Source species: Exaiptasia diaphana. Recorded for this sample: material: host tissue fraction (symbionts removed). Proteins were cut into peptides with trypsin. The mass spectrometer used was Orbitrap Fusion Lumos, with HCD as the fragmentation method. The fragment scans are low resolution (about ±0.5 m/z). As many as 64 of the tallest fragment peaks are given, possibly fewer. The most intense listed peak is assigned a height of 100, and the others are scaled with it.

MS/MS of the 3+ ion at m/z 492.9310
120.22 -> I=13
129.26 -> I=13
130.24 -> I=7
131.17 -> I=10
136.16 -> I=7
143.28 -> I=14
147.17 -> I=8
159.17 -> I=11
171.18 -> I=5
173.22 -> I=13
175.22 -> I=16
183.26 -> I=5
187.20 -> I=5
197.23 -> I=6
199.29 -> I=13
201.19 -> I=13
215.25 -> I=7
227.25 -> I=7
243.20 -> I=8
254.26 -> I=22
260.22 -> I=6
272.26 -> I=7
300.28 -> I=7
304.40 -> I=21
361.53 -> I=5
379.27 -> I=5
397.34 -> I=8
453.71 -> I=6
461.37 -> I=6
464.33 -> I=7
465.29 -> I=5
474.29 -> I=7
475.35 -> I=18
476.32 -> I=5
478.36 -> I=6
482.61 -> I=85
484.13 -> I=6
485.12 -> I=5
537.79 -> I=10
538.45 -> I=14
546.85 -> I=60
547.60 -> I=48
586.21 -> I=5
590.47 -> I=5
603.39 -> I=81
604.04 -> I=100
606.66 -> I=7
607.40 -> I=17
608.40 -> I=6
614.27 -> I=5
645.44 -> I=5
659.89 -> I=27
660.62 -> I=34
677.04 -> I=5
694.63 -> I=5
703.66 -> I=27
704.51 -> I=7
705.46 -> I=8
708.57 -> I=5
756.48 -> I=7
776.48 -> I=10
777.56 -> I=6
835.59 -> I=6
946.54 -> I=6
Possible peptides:
  ASILEGLADEFRR	0.99
Formula: C64H105N19O21 | Error: -1.4 ppm | Explained intensity: 48% | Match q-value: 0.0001 | Precursor neutral mass: 1475.771 Da | Stretches of unproven order: G6-L7, A8-D9, F11-R12
Peak assignments:
immonium F: 120.22
a2: 131.17
b2: 159.17
y1: 175.22
b3-H2O: 254.26
b3: 272.26
y4^2: 304.40
y6^2: 397.34
y3-NH3: 461.37
y3: 478.36
y8^2: 482.61
y9^2: 546.85
y4-NH3: 590.47
y10^2: 603.39
y4: 607.40
y4 M+1: 608.40
y11^2: 659.89
y12^2: 703.66
y5-NH3: 705.46
y6-NH3: 776.48
y6-NH3 M+1: 777.56